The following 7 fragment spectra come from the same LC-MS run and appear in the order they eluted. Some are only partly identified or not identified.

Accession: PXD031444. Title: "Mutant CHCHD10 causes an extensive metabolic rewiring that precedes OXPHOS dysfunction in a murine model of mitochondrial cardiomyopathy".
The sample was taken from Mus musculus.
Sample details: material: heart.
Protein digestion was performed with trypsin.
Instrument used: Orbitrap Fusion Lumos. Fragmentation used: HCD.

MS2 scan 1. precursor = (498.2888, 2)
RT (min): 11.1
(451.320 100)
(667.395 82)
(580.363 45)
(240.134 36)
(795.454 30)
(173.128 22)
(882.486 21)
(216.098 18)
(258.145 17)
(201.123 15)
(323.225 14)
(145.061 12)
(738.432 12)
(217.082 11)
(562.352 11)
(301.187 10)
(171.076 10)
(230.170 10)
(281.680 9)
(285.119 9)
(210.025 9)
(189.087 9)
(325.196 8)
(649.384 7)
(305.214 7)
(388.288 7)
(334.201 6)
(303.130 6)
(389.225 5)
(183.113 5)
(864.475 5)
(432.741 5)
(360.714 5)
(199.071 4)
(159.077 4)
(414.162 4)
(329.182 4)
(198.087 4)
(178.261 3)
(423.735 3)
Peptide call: ISGASEK(tmtpro)
Est. probability: 99%
Modified residues: a TMTpro tag on K7; Mass error: +1.1 ppm; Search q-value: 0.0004; From protein: Glutamate dehydrogenase 1, mitochondrial (Glud1, P26443); Taxon: Mus musculus; Observed mass: 994.563 Da; Stretches of unproven order: none
Annotated peaks: y1 451.320 | y2 580.363 | y3 667.395 | y4 738.432 | y5 795.454 | y6 882.486 | b2 201.123 | b3 258.145 | b4 329.182 | y2-H2O 562.352 | y3-H2O 649.384 | y4-H2O^2+ 360.714 | y5-H2O^2+ 389.225 | y6-H2O 864.475 | y6-H2O^2+ 432.741 | b2-H2O 183.113 | b3-H2O 240.134 | a2 173.128 | a4 301.187 | internal SG 145.061 | internal AS 159.077 | internal SE-CO 189.087 | internal SGA-H2O 198.087 | internal SE-H2O 199.071 | internal SGA 216.098 | internal SE 217.082 | internal SGAS 303.130 | whole tag 305.214

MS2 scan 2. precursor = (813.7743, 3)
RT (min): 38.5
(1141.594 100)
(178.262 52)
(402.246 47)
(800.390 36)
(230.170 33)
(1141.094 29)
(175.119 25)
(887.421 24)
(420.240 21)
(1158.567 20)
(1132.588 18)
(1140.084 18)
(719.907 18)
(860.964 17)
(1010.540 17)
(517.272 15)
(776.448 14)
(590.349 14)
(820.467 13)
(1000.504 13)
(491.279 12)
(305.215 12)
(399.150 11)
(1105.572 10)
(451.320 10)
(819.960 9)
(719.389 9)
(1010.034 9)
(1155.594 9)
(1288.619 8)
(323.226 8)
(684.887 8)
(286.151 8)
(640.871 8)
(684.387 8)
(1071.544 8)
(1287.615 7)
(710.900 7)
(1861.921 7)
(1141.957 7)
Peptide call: (tmtpro)-DAVEK(tmtpro)ESALSPGEDVQR via the M+1 peak
Est. probability: 99%
Modified residues: a TMTpro tag on the N-terminus and a TMTpro tag on K5; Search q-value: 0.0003; From protein: Procollagen C-endopeptidase enhancer 1 (Pcolce, Q61398); Taxon: Mus musculus; Observed mass: 2438.301 Da (M+1 peak); Stretches of unproven order: P11-E13, V15-Q16
Annotated peaks: y1 175.119 | y3 402.246 | y4 517.272 | y7 800.390 | y8 887.421 | y9 1000.504 | y10 1071.544 | y11 1158.567 | y12 1287.615 | y16^2+ 1010.034 | b1 420.240 | b2 491.279 | b3 590.349 | b4 719.389 | b6^2+ 640.871 | b7^2+ 684.387 | b8^2+ 719.907 | b9^2+ 776.448 | b10^2+ 819.960 | b16^2+ 1132.588 | y2-NH3 286.151 | b8-H2O^2+ 710.900 | internal PGED 399.150 | whole tag 305.215 | b7^2+ iso1 684.887 | b10^2+ iso1 820.467 | y16^2+ iso1 1010.540 | y12 iso1 1288.619

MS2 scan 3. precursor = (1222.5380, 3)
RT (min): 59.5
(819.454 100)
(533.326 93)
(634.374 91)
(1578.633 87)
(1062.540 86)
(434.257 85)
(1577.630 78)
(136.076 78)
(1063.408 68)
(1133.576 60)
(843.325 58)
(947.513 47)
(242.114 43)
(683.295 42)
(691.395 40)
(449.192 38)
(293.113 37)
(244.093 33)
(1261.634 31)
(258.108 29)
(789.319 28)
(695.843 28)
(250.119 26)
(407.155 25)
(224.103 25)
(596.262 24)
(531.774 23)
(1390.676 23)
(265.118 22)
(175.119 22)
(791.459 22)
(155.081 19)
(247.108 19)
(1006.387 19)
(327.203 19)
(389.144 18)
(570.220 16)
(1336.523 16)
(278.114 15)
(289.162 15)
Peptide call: (tmtpro)-EVTGQQDAQEYENYQPGSLC(cam)GYC(cam)SFC(cam)NR via the M+1 peak
Est. probability: 85%
Modified residues: a TMTpro tag on the N-terminus, carbamidomethylation on C20, carbamidomethylation on C23 and carbamidomethylation on C26; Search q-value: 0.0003; From protein: Histidine-rich calcium-binding protein (Hrc, Q9WVE4); Taxon: Mus musculus; Observed mass: 3664.592 Da (M+1 peak); Stretches of unproven order: Y11-Q15, P16-S18, L19-C20
Annotated peaks: y1 175.119 | y2 289.162 | y3 449.192 | y4 596.262 | y5 683.295 | y6 843.325 | y7 1006.387 | y8 1063.408 | y10 1336.523 | y13 1577.630 | y13^2+ 789.319 | b1 434.257 | b2 533.326 | b3 634.374 | b4 691.395 | b5 819.454 | b6 947.513 | b7 1062.540 | b8 1133.576 | b9 1261.634 | b10 1390.676 | a5 791.459 | internal PG 155.081 | internal PGS-H2O 224.103 | internal PGS 242.114 | internal QD 244.093 | internal NY-CO 250.119 | internal QE 258.108 | internal EY-CO 265.118 | internal NY 278.114 | internal EY 293.113 | internal YEN-H2O 389.144 | internal YEN 407.155 | internal YENY 570.220 | imm(Y) 136.076 | y13 iso1 1578.633

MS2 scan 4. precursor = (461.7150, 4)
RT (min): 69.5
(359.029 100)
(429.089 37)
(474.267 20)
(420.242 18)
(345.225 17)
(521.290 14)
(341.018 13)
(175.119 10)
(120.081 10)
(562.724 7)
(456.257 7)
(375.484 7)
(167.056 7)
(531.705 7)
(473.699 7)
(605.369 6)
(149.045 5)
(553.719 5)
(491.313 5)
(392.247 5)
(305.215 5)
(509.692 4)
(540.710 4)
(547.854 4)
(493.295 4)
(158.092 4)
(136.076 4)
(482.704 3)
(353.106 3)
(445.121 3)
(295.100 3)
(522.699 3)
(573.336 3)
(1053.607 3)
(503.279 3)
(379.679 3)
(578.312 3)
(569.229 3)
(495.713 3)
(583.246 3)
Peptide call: (tmtpro)-DTGTYEDFVEGLR plus a calcium ion in place of two protons (+37.947 Da), site not determined
Est. probability: 90%
From protein: Myosin light chain 3 (Myl3, P09542); Taxon: Mus musculus; Observed mass: 1842.831 Da
Annotated peaks: y1 175.119 | y3 345.225 | y4 474.267 | y5 573.336 | y9^2+ 583.246 | b1 420.242 | b2 521.290 | b3 578.312 | y1-NH3 158.092 | y4-H2O 456.257 | b2-H2O 503.279 | a1 392.247 | a2 493.295 | imm(F) 120.081 | imm(Y) 136.076 | whole tag 305.215

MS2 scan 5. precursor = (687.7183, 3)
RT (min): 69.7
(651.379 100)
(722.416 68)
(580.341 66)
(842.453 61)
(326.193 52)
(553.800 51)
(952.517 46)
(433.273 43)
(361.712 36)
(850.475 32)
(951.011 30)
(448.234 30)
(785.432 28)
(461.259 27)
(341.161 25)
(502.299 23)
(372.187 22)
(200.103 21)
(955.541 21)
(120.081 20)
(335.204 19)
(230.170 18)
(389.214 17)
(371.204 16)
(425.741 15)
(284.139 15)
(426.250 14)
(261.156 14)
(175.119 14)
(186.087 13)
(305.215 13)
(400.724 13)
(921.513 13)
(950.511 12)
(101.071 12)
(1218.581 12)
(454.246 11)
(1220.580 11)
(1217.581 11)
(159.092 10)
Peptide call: (tmtpro)-AK(tmtpro)NLSEVFDC(cam)IR via the M+1 peak
Est. probability: 15%
Lower-ranked matches: (tmtpro)-AGSSGAAGRSGLRAPGSAAR (confidence 10%); (tmtpro)-AK(tmtpro)N(deam)LSEVFDC(cam)IR (confidence 5%)
Observed mass: 2060.133 Da (M+1 peak)
Annotated peaks (first sequence): y1 175.119 | y3 448.234 | imm(F) 120.081 | whole tag 305.215

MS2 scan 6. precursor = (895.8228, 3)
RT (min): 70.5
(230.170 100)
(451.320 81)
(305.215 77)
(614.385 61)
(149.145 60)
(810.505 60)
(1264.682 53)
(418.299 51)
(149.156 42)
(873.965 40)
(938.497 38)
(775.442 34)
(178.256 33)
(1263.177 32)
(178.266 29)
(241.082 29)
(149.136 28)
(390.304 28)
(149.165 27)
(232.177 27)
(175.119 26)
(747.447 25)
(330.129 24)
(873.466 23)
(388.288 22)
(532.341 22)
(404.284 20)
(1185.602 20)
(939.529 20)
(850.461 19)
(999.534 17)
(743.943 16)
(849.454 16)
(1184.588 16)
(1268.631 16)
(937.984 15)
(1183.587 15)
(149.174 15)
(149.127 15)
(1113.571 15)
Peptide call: (tmtpro)-LNGWYMEK(tmtpro)DEPVYK(tmtpro) via the M+1 peak
Est. probability: 99%
Modified residues: a TMTpro tag on the N-terminus, a TMTpro tag on K8 and a TMTpro tag on K14; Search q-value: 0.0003; From protein: Proteasome adapter and scaffold protein ECM29 (Ecpas, Q6PDI5); Taxon: Mus musculus; Observed mass: 2684.447 Da (M+1 peak); Stretches of unproven order: G3-W4, M6-E7, K8-D9, P11-V12
Annotated peaks: y1 451.320 | y2 614.385 | y4 810.505 | y7^2+ 743.943 | b1 418.299 | b2 532.341 | b4 775.442 | b5 938.497 | b9^2+ 873.466 | b10^2+ 937.984 | a1 390.304 | a4 747.447 | whole tag 305.215 | b9^2+ iso1 873.965

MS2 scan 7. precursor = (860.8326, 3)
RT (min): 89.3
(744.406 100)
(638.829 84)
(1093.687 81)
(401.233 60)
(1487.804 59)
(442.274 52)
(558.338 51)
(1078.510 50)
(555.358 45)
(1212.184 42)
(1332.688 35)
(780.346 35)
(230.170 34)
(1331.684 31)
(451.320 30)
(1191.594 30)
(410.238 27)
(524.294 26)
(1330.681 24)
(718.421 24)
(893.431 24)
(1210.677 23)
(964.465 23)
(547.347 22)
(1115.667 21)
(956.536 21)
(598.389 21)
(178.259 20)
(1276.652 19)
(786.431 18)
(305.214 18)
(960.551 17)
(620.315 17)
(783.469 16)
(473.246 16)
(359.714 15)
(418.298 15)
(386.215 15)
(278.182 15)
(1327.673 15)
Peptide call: (tmtpro)-LK(tmtpro)GADPEETILNAFK(tmtpro) with a sodium ion in place of a proton (+21.982 Da) (unlocalised)
Est. probability: 90%
From protein: Myosin regulatory light chain 2, ventricular/cardiac muscle isoform (Myl2, P51667); Taxon: Mus musculus; Observed mass: 2579.476 Da
Annotated peaks: y1 451.320 | y2 598.389 | y4 783.469 | y10 1487.804 | y10^2+ 744.406 | b1 418.298 | b5 1093.687 | b5^2+ 547.347 | b9^2+ 786.431 | b12^2+ 956.536 | whole tag 305.214